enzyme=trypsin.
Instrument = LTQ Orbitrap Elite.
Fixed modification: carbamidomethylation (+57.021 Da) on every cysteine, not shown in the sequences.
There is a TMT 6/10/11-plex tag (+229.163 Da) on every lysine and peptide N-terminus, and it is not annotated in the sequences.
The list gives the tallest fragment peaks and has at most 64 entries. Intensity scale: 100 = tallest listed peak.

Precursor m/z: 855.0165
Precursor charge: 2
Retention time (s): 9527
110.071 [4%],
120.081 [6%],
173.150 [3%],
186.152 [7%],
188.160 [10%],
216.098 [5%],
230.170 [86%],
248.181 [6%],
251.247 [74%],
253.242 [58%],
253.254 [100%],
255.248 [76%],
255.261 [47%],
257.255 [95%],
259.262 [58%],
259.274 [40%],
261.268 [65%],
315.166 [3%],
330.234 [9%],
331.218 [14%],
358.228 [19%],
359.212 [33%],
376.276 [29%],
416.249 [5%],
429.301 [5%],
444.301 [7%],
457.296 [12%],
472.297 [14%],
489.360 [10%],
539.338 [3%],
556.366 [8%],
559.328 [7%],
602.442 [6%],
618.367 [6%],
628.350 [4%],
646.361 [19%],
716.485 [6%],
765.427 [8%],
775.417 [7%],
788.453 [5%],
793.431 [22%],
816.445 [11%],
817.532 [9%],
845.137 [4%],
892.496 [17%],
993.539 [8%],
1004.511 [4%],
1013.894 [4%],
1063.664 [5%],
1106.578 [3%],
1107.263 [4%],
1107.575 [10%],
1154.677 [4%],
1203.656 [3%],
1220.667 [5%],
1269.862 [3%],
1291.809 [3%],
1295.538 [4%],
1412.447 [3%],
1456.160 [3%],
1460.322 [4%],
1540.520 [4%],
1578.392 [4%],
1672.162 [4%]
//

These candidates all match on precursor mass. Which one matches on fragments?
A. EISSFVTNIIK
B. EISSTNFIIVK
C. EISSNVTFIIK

Chosen: A (EISSFVTNIIK).

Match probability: 99%
Fragment matches: 376.276 [y1]; 489.360 [y2]; 602.442 [y3]; 716.485 [y4]; 817.532 [y5]; 1063.664 [y7]; 359.212 [b1]; 472.297 [b2]; 559.328 [b3]; 646.361 [b4]; 793.431 [b5]; 892.496 [b6]; 993.539 [b7]; 1107.575 [b8]; 1220.667 [b9]; 628.350 [b4-H2O]; 775.417 [b5-H2O]; 1203.656 [b9-NH3]; 331.218 [a1]; 444.301 [a2]; 618.367 [a4]; 315.166 [int VTN]; 120.081 [Imm-F]; 230.170 [intact tag]